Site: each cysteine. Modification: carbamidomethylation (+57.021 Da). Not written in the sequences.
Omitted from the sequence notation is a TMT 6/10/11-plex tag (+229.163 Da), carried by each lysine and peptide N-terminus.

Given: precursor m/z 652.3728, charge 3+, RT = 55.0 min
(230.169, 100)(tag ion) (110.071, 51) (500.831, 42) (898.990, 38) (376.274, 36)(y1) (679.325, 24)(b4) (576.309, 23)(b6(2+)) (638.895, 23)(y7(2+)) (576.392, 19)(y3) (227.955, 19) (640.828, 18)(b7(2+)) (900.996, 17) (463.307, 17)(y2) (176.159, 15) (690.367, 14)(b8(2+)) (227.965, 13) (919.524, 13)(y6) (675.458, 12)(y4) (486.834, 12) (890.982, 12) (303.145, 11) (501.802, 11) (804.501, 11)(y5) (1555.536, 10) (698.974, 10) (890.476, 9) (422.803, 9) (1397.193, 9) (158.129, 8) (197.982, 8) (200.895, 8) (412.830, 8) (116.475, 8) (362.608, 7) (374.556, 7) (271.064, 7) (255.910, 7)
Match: GNYDKDEVLSK
Reliability: 0.99
PTMs: only the fixed ones
Chemical formula: C78[13C]12H146N17[15N]3O27
Theoretical neutral mass: 1954.0980 Da
Explained intensity: 47%
Bonds covered: 7 of 10
Protein match: rRNA biogenesis protein RRP5 (Rrp5, Q9VC94)
Organism: Drosophila melanogaster
Measured neutral mass: 1954.097 Da

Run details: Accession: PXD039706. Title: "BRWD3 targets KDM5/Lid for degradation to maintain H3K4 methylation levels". Sample species: Drosophila melanogaster. Experimental condition: material: embryos; time: 18-24 h after egg laying; extract: anti-HA immunoprecipitation; mixed conditions: BRWD3-HA IP and Oregon-R control IP, 3 replicates each. Enzyme: trypsin. For these measurements the instrument was Orbitrap Fusion and fragmentation was done by HCD.